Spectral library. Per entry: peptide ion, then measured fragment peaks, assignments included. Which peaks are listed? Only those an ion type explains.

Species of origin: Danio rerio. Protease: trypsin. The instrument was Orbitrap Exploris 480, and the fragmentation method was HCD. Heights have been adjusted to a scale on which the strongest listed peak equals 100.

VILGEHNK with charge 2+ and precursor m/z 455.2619
110.071 11 imm. H
129.102 5 y1-H2O
130.086 1 y1-NH3
147.113 2 y1
171.113 1 int. LG
185.165 95 a2
199.181 5 int. IL-CO
213.160 30 b2
227.176 2 int. IL
244.130 2 y2-NH3
252.108 5 int. HN
261.156 8 y2
267.108 2 int. EH
306.121 2 int. GEH-H2O
324.131 6 int. GEH
349.186 9 y6++
380.205 2 y3-H2O
398.216 16 y3
405.728 4 y7++
437.215 12 int. LGEH
509.248 2 y4-H2O
527.258 4 y4
566.268 2 y5-H2O
567.253 4 y5-NH3
584.279 44 y5
679.351 7 y6-H2O
680.340 9 y6-NH3
697.363 100 y6
810.449 15 y7
Confidence in the match: firm, 99%

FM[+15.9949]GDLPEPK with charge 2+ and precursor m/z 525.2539
120.081 100 imm. F
129.102 35 y1-H2O
130.087 6 y1-NH3
147.113 20 y1
226.155 17 y2-H2O
227.103 15 int. PE
244.166 100 y2
295.112 14 b2
320.092 5 int. M[+15.9949]GD
355.202 8 y3-H2O
419.719 17 y8-CH4SO++
451.722 5 y8++
467.158 7 b4
470.261 42 y4
516.247 11 p-H2O++
552.251 6 a5
580.241 5 b5
583.346 28 y5
698.372 6 y6
742.340 10 b7-CH4SO
755.393 70 y7
838.437 16 y8-CH4SO
902.423 15 y8
Confidence in the match: firm, 99%